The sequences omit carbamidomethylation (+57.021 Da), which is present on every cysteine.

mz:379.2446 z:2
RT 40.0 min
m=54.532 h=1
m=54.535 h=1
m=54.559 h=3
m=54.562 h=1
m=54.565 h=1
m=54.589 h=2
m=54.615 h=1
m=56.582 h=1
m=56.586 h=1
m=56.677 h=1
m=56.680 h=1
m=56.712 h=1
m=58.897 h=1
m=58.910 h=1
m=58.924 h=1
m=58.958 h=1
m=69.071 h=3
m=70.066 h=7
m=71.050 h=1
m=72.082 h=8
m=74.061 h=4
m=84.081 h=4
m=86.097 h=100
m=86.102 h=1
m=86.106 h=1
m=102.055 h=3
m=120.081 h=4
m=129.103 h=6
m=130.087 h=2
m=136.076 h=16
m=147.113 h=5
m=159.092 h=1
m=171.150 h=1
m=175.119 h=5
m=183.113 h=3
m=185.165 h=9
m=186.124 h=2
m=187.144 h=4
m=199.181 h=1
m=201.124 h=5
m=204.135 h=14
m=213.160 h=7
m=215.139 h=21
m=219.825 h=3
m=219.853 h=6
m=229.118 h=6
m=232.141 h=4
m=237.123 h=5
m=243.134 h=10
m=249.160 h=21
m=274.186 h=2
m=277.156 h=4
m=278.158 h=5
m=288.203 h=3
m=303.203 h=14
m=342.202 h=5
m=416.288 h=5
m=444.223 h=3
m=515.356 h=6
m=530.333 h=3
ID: IEVLVGK
Assignment confidence: very strong
Close rivals: none in contention
Modified residues: none
Chemical formula: C35H64N8O10
Mass error: +0.1 ppm
Bonds covered: 5 of 6
Protein: Large ribosomal subunit protein uL24m (mRpL24, Q9VMY1)
Marked peaks: 147.113 y1, 204.135 y2, 303.203 y3, 416.288 y4, 515.356 y5, 243.134 b2, 342.202 b3, 129.103 y1-18, 130.087 y1-17, 186.124 y2-18, 215.139 a2, 185.165 internal VL-28, 201.124 internal EV-28, 213.160 internal VL, 229.118 internal EV, 72.082 imm. V, 84.081 imm. K-17, 86.097 imm. L/I, 102.055 imm. E

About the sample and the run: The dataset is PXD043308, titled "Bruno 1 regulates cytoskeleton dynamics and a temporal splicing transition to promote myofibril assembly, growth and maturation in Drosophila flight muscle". The sample analysed here came from Drosophila melanogaster. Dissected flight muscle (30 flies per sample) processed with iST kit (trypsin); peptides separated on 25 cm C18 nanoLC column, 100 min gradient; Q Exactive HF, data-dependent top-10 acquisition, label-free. Experimental condition: material: flight muscle. Proteolysis was carried out with trypsin. Data were collected with HCD fragmentation on Q Exactive HF.